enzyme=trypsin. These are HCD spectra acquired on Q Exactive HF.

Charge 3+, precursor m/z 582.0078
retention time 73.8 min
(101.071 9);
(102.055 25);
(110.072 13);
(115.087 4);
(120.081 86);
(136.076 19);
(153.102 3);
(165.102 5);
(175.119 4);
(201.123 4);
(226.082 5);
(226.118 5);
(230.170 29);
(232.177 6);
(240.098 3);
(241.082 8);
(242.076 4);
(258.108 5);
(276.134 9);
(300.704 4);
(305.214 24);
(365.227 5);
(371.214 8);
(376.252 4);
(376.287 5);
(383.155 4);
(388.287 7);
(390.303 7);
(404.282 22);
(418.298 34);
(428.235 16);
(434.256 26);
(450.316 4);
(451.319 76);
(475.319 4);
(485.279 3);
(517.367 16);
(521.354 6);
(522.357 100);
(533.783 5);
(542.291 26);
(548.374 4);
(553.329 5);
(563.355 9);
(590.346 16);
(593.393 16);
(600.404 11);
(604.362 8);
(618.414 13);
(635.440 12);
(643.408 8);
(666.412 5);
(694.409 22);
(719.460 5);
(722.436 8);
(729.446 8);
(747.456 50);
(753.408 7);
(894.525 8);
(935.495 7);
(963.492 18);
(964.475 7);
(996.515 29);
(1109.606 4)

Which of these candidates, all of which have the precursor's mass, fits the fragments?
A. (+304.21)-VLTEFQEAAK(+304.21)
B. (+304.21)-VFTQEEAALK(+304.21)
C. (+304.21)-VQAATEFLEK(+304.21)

A fits best. Matched b and y ions stand at 9 for A, 3 for B and 3 for C.

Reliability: very strong, 99%
Interpreted peaks:
101.071 imm Q
102.055 imm E
120.081 imm F
240.098 internal-QE-H2O
258.108 internal-QE
276.134 internal-FQ
305.214 intact tag
376.287 a1
404.282 b1
451.319 y1
517.367 b2
522.357 y2
593.393 y3
600.404 b3-H2O
618.414 b3
719.460 a4
722.436 y4
729.446 b4-H2O
747.456 b4
894.525 b5